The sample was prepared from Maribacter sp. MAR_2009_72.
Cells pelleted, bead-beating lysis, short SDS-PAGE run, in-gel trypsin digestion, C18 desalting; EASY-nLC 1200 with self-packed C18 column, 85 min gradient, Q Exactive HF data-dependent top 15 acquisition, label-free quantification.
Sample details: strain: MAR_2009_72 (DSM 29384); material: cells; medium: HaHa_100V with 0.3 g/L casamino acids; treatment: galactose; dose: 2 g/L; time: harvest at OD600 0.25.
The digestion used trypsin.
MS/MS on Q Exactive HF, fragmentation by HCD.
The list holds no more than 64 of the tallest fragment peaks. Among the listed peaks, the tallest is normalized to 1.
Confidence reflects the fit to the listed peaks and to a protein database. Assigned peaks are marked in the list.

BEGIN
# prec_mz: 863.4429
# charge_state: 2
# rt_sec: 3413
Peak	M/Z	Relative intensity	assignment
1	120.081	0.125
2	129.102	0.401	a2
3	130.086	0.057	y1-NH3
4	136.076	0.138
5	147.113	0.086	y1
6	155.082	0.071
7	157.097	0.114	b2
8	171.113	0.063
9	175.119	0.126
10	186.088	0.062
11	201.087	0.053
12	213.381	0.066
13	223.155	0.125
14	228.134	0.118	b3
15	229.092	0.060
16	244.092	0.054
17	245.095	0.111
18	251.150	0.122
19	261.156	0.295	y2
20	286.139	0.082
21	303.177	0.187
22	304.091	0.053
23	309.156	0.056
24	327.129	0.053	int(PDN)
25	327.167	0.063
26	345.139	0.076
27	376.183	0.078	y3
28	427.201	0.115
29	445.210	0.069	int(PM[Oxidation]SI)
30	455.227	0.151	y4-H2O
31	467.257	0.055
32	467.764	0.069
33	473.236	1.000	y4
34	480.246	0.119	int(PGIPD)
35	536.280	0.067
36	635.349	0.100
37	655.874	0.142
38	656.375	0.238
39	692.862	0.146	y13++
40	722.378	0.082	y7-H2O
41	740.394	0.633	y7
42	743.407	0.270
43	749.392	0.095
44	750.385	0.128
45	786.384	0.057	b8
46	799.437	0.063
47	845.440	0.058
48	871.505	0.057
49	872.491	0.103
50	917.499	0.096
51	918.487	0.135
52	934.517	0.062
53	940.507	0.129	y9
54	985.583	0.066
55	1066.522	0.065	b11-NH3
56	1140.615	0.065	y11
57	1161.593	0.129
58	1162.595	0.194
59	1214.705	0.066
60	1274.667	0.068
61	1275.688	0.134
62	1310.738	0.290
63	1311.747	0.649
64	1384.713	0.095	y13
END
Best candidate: GVANPM[Oxidation]SISIPGIPDNK
Assignment confidence: 99%
Next best: none close
PTMs: oxidation on M6 | Molecular formula: C74H124N20O25S | Theoretical neutral mass: 1724.8767 Da | Share of listed intensity explained: 43% | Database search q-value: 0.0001 | From protein: Gliding motility protein GldM (CJ263_10915, A0A223V5I6) | Location: 344-360 | Residues whose order the peaks leave open: G1-V2, P5-M6, S7-I8, S9-I10, P11-I13